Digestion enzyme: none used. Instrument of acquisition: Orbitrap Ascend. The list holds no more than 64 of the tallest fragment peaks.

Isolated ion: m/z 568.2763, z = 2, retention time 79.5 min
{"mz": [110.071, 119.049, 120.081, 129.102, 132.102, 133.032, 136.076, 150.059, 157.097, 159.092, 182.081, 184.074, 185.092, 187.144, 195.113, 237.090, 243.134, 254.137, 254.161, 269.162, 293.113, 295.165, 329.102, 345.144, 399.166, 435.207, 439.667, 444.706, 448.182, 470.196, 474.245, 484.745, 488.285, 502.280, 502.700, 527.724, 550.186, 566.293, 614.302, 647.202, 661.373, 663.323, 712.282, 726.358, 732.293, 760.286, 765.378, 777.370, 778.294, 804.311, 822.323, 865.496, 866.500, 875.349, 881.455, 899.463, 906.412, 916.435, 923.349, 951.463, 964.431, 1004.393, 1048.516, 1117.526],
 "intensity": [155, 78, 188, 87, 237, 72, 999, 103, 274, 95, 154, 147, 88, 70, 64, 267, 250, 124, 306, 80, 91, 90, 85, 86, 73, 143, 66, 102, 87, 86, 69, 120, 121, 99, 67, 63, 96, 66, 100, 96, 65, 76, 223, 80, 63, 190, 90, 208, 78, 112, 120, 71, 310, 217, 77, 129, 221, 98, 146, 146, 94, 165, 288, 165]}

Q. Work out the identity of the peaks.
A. 150.06 -> y1, 237.09 -> y2, 765.38 -> y7, 951.46 -> y8, 1048.52 -> y9, 185.09 -> b2, 899.46 -> b8, 881.46 -> b8-H2O, 484.75 -> b9-H2O²⁺, 157.10 -> a2, 159.09 -> immonium W

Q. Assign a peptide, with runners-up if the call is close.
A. SPWDKATLSM
Probability: 99%